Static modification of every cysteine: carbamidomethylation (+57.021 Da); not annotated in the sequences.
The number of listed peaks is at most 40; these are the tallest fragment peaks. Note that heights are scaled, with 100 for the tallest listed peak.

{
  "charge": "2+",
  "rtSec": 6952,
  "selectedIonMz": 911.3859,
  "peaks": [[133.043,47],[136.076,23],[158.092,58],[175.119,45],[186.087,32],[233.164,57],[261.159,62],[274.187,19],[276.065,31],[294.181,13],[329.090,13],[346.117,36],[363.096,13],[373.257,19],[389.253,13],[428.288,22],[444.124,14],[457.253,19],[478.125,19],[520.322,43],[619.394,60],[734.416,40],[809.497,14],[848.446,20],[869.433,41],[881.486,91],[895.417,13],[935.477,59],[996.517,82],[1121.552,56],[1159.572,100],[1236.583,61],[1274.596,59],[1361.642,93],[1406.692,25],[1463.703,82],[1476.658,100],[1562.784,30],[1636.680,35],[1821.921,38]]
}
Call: NACDSDYDFDVFVVR
Assignment confidence: 90%
Formula: C79H112N20O28S | Theoretical neutral mass: 1820.7676 Da | Mass error: -5.7 ppm | Share of listed intensity explained: 63% | Bonds covered: 13 of 14 | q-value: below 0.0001 | Source protein: NADH dehydrogenase [ubiquinone] flavoprotein 1, mitochondrial (Ndufv1, A0A8I6ALF5) | Position in protein: 185-199 | Organism: Rattus norvegicus | Order not fixed by the main ion series: N1-A2
Assignments: 133.04: Imm-C(cam), 136.08: Imm-Y, 158.09: a2, 175.12: y1, 186.09: b2, 274.19: y2, 276.07: int CD, 329.09: b3-NH3, 346.12: b3, 363.10: int CDS, 373.26: y3, 444.12: b4-NH3, 478.13: int CDSD, 520.32: y4, 619.39: y5, 734.42: y6, 881.49: y7, 996.52: y8, 1159.57: y9, 1274.60: y10, 1361.64: y11, 1476.66: y12, 1636.68: y13
Likely co-fragmented peptide: LFVGGLDWSTTQETLR (2+, m/z 911.97): 261.16: b2, 389.25: y3, 848.45: y7, 935.48: y8, 1121.55: y9, 1236.58: y10, 1406.69: y12, 1463.70: y13, 1562.78: y14

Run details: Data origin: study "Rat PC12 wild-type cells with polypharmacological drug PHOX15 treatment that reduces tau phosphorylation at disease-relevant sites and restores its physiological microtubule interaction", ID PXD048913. Organism(s): Rattus norvegicus. NGF-differentiated PC12 cells were lysed in 8 M urea, reduced, alkylated and digested with trypsin/Lys-C; phosphopeptides were enriched with TiO2. Nano-LC on a PepMap C18 column, 180 min gradient, Q Exactive, label-free quantification. Digested with trypsin. Spectra from Q Exactive.